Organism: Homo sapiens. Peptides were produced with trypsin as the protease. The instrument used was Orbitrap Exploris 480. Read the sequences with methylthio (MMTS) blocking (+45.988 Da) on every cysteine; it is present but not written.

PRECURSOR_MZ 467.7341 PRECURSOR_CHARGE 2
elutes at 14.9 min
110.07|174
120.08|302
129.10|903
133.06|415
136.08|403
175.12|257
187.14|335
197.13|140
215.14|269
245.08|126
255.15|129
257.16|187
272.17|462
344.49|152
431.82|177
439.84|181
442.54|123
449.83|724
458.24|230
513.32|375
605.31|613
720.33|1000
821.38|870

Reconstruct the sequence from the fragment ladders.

A neutral mass of 933.454 Da follows from the precursor at m/z 467.7341 with charge 2+.

y ladder (C-terminus first), start = water + proton (19.018):
y1 175.12: +156.10 = R
y2 272.17: +97.05 = P
y ion 458.24: +186.07 = tentatively W, or A + D, or E + G, order unknown
y ion 605.31: +147.07 = F
y ion 720.33: +115.02 = D
y ion 821.38: +101.05 = T
Remaining mass between the last y ion and MH+: 113.08 = L/I

Together the steps give LTDF(186.07 Da)PR, with each open stretch written as its mass. L = Leu or Ile.

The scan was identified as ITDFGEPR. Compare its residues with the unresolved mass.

186.07: GE, 186.064 by calculation
Its calculated mass is 933.456 Da, and the precursor gives 933.454.

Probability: 99%
Peak labels: 720.33 (y6), 821.38 (y7), 605.31 (y5), 272.17 (y2), 187.14 (a2), 120.08 (Imm-F), 215.14 (b2), 175.12 (y1), 458.24 (y4), 197.13 (b2-H2O), 255.15 (y2-NH3)